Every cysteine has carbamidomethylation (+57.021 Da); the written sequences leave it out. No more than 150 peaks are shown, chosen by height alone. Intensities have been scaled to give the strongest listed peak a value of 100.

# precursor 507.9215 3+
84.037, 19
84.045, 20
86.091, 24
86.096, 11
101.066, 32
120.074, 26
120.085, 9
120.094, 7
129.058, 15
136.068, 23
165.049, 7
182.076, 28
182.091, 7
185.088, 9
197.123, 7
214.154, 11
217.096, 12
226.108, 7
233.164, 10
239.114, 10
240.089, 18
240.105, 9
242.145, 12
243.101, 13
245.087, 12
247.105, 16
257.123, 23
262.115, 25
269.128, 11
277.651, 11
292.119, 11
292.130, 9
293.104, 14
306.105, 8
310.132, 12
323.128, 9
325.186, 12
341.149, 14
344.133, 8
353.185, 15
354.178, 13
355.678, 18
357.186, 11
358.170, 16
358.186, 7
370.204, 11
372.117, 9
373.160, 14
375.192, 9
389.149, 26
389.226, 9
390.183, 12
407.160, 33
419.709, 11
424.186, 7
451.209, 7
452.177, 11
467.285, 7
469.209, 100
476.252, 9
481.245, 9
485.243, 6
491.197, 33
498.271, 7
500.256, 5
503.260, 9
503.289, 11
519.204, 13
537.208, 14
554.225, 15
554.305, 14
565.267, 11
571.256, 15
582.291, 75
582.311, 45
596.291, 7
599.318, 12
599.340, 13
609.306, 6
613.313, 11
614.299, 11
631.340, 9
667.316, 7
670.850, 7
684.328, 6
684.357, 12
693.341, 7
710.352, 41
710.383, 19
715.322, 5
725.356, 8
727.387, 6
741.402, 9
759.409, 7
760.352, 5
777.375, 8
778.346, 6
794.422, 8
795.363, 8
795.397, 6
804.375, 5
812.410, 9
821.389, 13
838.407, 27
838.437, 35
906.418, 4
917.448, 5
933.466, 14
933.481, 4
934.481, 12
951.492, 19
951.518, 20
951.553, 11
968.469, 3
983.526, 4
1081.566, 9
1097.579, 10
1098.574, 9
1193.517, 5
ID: DPQQIQQIFNQY, 0.99
Calculated mass: 1520.7260 Da
Error: +11.0 ppm
Explained intensity: 31%
Bond coverage: 7 of 11
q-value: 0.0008
Protein: L-asparaginase 2 (ansB, P00805)
Residues: 337-348
Peak assignments:
imm Q-NH3 84.045
imm L/I 86.096
y_2-H2O 292.130
b_3 341.149
PQQ internal 354.178
FNQ internal 390.183
y_3-NH3 407.160
y_3 424.186
b_4-NH3 452.177
b_4 469.209
QQIQ internal 498.271
y_4-NH3 554.225
b_5-NH3 565.267
y_4 571.256
b_5 582.291
y_5-NH3 667.316
y_5 684.328
b_6 710.352
y_6-NH3 795.363
y_6 812.410
b_7-NH3 821.389
b_7 838.407
b_8-H2O 933.466
b_8-NH3 934.481
b_8 951.492

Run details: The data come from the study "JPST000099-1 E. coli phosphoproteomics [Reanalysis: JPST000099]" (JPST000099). Derived from Escherichia coli. The sample: extract: phosphopeptide enrichment. Protease: trypsin. Mass spectrometer used: TripleTOF 5600.